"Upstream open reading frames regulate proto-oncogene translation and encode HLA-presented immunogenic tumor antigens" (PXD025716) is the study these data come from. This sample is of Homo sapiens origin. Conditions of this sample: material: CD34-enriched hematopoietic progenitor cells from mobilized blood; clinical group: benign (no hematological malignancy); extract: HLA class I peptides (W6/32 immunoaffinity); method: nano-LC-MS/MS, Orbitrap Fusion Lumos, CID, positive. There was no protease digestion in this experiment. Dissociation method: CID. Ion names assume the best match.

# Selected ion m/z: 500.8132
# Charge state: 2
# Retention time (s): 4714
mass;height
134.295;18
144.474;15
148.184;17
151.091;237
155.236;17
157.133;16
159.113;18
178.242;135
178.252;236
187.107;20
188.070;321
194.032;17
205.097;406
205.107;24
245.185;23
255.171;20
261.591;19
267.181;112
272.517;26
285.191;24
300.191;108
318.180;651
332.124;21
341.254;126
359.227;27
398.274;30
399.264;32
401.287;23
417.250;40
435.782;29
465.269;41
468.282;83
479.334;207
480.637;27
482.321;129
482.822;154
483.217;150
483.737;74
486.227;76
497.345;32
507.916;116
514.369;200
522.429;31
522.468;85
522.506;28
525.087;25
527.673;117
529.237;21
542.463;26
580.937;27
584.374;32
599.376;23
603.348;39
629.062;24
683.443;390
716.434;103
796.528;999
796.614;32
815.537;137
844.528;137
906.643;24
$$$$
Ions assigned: 205.097 [y1]; 318.180 [y2]; 417.250 [y3]; 603.348 [y5]; 716.434 [y6]; 844.528 [y7]; 285.191 [b3]; 398.274 [b4]; 497.345 [b5]; 584.374 [b6]; 683.443 [b7]; 796.528 [b8]; 267.181 [b3-H2O]; 479.334 [b5-H2O]; 159.113 [internal-VS-CO]; 187.107 [internal-VS]; 300.191 [internal-LVS]; 341.254 [internal-VKL]
What it could be:
1) GVKLVSVLW: 99%
Mods: none
Chemical formula: C49H81N11O11
Calculated mass: 999.6117 Da
Intensity explained: 54%
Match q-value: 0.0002
Source protein: Microcephalin (MCPH1, Q8NEM0)
Taxon: Homo sapiens
Observed mass: 999.612 Da
Apparently also in the isolation window: IASTILRLI (2+), giving 245.185 [y2]; 401.287 [y3]; 514.369 [y4]; 599.376 [b6]; 815.537 [y7]